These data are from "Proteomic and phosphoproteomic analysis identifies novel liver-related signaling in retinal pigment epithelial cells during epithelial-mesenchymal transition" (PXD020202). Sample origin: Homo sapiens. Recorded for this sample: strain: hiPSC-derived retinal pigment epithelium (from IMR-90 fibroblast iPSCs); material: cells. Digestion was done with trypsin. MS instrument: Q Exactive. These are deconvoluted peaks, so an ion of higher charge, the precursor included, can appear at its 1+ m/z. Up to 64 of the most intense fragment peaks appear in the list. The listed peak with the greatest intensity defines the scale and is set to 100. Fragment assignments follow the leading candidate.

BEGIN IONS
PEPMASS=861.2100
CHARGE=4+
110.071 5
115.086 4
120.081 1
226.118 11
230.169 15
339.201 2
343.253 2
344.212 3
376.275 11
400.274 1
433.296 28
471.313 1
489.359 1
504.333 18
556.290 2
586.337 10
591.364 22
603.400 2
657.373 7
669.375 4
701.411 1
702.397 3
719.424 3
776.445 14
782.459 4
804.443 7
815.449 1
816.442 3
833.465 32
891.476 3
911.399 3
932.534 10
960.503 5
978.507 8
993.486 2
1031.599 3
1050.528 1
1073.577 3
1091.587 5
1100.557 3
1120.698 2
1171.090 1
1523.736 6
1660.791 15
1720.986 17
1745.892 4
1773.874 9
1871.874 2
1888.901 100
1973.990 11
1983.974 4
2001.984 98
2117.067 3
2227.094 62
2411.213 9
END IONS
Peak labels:
| m/z | ion |
|---|---|
| 110.071 | H immonium |
| 120.081 | F immonium |
| 226.118 | internal PQ |
| 230.169 | intact tag |
| 339.201 | internal LPQ |
| 343.253 | b1 |
| 376.275 | y1 |
| 433.296 | y2 |
| 471.313 | b2 |
| 504.333 | y3 |
| 586.337 | b3 |
| 591.364 | y4 |
| 657.373 | b4 |
| 701.411 | y5-H2O |
| 702.397 | y5-NH3 |
| 719.424 | y5 |
| 776.445 | y6 |
| 804.443 | b5 |
| 815.449 | y7-H2O |
| 816.442 | y7-NH3 |
| 833.465 | y7 |
| 891.476 | b6 |
| 932.534 | y8 |
| 960.503 | b7-H2O |
| 978.507 | b7 |
| 1031.599 | y9 |
| 1073.577 | b8-H2O |
| 1091.587 | b8 |
| 1523.736 | b12 |
| 1660.791 | b13 |
| 1773.874 | b14 |
| 1871.874 | b15-NH3 |
| 1888.901 | b15 |
| 1973.990 | a16 |
| 1983.974 | b16-H2O |
| 2001.984 | b16 |
| 2227.094 | b18 |
| 2411.213 | b20 |
Assignment: (tmt)-LQDAFSSIGQSC(cam)HLDLPQIAVVGGQSAGK(tmt) 0.99
Elemental formula: C144[13C]8H247N39[15N]2O47S
Monoisotopic mass: 3440.8128 Da
Cleavages seen: 23 of 28
Species: Homo sapiens
Precursor neutral mass: 3440.811 Da
Residues the ladder does not order: G9-C12, P17-Q18, I19-A20